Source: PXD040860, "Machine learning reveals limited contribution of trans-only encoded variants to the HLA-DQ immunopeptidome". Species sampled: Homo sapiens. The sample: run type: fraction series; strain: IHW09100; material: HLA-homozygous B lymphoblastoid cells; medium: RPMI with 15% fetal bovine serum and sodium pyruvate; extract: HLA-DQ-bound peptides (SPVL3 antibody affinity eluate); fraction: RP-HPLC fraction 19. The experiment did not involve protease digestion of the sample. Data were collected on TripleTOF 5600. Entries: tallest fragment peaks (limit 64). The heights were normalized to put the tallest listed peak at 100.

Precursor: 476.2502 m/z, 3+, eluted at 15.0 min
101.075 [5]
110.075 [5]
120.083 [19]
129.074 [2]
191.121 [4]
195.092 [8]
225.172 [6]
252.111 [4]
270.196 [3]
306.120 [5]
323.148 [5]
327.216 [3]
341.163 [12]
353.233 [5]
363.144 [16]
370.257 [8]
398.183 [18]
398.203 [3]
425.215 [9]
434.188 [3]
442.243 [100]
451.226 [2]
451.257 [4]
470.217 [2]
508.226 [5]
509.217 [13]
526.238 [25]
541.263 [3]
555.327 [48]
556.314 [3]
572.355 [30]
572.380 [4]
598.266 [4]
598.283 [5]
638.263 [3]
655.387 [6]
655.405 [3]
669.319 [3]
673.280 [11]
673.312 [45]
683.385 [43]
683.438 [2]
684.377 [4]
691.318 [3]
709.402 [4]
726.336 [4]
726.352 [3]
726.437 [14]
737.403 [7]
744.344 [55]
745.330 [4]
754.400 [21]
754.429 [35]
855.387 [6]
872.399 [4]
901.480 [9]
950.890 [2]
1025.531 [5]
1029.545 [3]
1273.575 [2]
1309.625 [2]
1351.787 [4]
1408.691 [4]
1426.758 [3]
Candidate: RIGDLQAFQGHGAG, probability 99%
Theoretical neutral mass: 1425.7113 Da | Precursor error: +12.2 ppm | Explained intensity: 71% | Bond coverage: 9 of 13 | Protein match: Amino acid transporter heavy chain SLC3A2 (SLC3A2, P08195) | Residues: 226-239 | Taxon: Homo sapiens | Precursor neutral mass: 1425.729 Da | Order not shown by the fragments: R1-I2, H11-G14
Interpreted peaks:
101.075 [5] [n/a]
110.075 [5] [n/a]
120.083 [19] [immonium F]
129.074 [2] [n/a]
191.121 [4] [n/a]
195.092 [8] [GH internal]
225.172 [6] [n/a]
252.111 [4] [GHG internal]
270.196 [3] [b2]
306.120 [5] [n/a]
323.148 [5] [y4-H2O]
327.216 [3] [b3]
341.163 [12] [y4]
353.233 [5] [n/a]
363.144 [16] [n/a]
370.257 [8] [n/a]
398.183 [18] [y5]
398.203 [3] [n/a]
425.215 [9] [b4-NH3]
434.188 [3] [n/a]
442.243 [100] [b4]
451.226 [2] [n/a]
451.257 [4] [b8++]
470.217 [2] [FQGH internal]
508.226 [5] [n/a]
509.217 [13] [y6-NH3]
526.238 [25] [y6]
541.263 [3] [n/a]
555.327 [48] [b5]
556.314 [3] [n/a]
572.355 [30] [n/a]
572.380 [4] [n/a]
598.266 [4] [n/a]
598.283 [5] [n/a]
638.263 [3] [n/a]
655.387 [6] [a6]
655.405 [3] [n/a]
669.319 [3] [n/a]
673.280 [11] [n/a]
673.312 [45] [y7]
683.385 [43] [b6]
683.438 [2] [n/a]
684.377 [4] [b6 iso1]
691.318 [3] [n/a]
709.402 [4] [n/a]
726.336 [4] [n/a]
726.352 [3] [n/a]
726.437 [14] [a7]
737.403 [7] [b7-NH3]
744.344 [55] [y8]
745.330 [4] [n/a]
754.400 [21] [n/a]
754.429 [35] [b7]
855.387 [6] [y9-NH3]
872.399 [4] [y9]
901.480 [9] [b8]
950.890 [2] [n/a]
1025.531 [5] [n/a]
1029.545 [3] [b9]
1273.575 [2] [n/a]
1309.625 [2] [n/a]
1351.787 [4] [n/a]
1408.691 [4] [n/a]
1426.758 [3] [n/a]